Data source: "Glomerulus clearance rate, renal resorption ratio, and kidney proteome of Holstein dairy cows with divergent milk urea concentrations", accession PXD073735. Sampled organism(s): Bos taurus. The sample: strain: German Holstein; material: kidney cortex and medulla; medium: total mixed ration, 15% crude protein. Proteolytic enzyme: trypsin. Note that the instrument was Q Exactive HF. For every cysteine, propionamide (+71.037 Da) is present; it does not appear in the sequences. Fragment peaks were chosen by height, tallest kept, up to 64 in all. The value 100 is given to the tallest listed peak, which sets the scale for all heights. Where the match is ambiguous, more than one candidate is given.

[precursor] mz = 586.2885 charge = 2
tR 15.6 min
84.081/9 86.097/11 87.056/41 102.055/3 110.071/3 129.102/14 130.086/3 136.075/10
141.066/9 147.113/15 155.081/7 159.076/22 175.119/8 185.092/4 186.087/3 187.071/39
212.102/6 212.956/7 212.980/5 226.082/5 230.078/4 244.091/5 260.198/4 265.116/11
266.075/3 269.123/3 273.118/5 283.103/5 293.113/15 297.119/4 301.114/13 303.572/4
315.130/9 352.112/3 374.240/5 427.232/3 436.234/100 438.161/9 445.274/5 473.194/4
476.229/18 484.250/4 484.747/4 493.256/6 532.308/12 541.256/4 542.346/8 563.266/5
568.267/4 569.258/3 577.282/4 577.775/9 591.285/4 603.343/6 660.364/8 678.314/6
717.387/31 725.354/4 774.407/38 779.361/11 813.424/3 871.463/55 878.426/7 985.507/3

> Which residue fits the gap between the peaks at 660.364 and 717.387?
With a residue mass of 57.021, glycine (G) matches the gap of 57.023.

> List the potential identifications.
1) GENPGGGASANLK: firm

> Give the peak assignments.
{"147.113": "y1 +K", "260.198": "y2 +L", "374.240": "y3 +N", "445.274": "y4 +A", "532.308": "y5 +S", "603.343": "y6 +A", "660.364": "y7 +G", "717.387": "y8 +G", "774.407": "y9 +G", "871.463": "y10 +P", "436.234": "y10 2+", "985.507": "y11 +N", "493.256": "y11 2+", "187.071": "b2 +GE", "301.114": "b3 +N", "129.102": "y1-H2O", "130.086": "y1-NH3", "427.232": "y10-H2O 2+", "484.250": "y11-H2O 2+", "484.747": "y11-NH3 2+", "283.103": "b3-H2O", "438.161": "b5-NH3", "159.076": "a2", "273.118": "a3", "577.282": "prec-H2O 2+", "577.775": "prec-NH3 2+", "155.081": "int PG", "186.087": "int AN", "212.102": "int NP", "226.082": "int EN-H2O", "244.091": "int EN", "269.123": "int NPG", "84.081": "imm(K-NH3)", "86.097": "imm(L/I)", "87.056": "imm(N)", "102.055": "imm(E)"}

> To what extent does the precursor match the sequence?
The deviation from the calculated m/z of 586.2887 is -0.4 ppm.

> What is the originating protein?
Spartin (SPART, A0JNJ3), residues 636 to 648.

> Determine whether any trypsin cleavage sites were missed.
None.